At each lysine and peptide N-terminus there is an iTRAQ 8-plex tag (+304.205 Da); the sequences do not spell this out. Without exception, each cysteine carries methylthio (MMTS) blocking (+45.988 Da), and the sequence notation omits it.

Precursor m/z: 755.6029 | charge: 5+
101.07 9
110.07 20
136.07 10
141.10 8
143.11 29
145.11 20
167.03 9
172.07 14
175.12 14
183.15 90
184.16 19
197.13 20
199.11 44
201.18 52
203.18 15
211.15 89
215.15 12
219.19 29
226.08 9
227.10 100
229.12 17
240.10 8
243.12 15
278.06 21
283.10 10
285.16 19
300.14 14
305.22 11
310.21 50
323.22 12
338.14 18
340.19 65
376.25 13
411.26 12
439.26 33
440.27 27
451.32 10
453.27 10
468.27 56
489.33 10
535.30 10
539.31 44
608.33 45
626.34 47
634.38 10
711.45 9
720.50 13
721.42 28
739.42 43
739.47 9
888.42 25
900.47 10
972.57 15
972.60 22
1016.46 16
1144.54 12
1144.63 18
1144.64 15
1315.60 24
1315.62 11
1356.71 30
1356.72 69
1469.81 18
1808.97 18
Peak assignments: y(1) (175.12), y(3) (720.50), y(5) (972.60), y(7) (1144.64), y(9) (1356.72), y(10) (1469.81), y(13) (1808.97), b(1) (468.27), b(2) (539.31), b(3) (626.34), b(4) (739.42), b(5) (888.42), b(6) (1016.46), b(7) (1144.54), b(9) (1315.60), y(6)-H2O(2+) (535.30), b(3)-H2O (608.33), b(4)-H2O (721.42), int(NGI) (285.16), int(IVP) (310.21), int(PEI) (340.19), int(PEIL) (453.27), Q immonium (101.07), H immonium (110.07), Y immonium (136.07)
Putative IDs:
- YASICQQNGIVPIVEPEILPDGDHDLKR (confidence 99%)
Chemical formula: C152[13C]14H269N43[15N]2O50S2 | Calculated mass: 3772.9742 Da | Matched intensity: 44% | Cleavages seen: 15 of 27 | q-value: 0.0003 | Observed mass: 3772.978 Da | Residues whose order the peaks leave open: N8-G9, I10-E15, P16-I18, P20-D21, G22-D23, H24-D25, L26-K27

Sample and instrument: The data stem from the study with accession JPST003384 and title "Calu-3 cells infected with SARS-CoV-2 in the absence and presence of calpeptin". The sample material stems from Homo sapiens. The sample: strain: Calu-3; material: cells. The digesting enzyme was trypsin. Tandem mass spectra were obtained on TripleTOF 5600.